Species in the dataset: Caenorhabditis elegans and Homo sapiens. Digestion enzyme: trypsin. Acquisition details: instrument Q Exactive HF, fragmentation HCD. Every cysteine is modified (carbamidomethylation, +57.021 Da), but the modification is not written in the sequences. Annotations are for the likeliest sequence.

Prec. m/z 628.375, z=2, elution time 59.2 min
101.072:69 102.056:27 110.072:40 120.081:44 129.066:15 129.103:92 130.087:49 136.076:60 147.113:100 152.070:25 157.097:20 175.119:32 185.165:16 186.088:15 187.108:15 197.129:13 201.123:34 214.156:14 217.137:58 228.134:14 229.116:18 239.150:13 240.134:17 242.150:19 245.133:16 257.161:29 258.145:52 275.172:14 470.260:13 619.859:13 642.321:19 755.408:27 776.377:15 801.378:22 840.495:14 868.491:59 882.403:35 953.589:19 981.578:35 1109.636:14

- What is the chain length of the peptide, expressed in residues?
  The peptide is 10 residues long.

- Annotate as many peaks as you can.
  * 147.113 = y1
* 275.172 = y2
* 642.321 = b5
* 755.408 = b6
* 868.491 = b7
* 981.578 = b8
* 1109.636 = b9
* 129.103 = y1-H2O
* 130.087 = y1-NH3
* 257.161 = y2-H2O
* 258.145 = y2-NH3
* 239.150 = b2-NH3
* 840.495 = a7
* 619.859 = precursor-NH3 2+
* 101.072 = immonium Q
* 102.056 = immonium E

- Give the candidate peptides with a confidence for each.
  VREQELLLQK, probability 99%

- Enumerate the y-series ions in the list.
  y1 and y2.

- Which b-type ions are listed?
  b5, b6, b7, b8 and b9.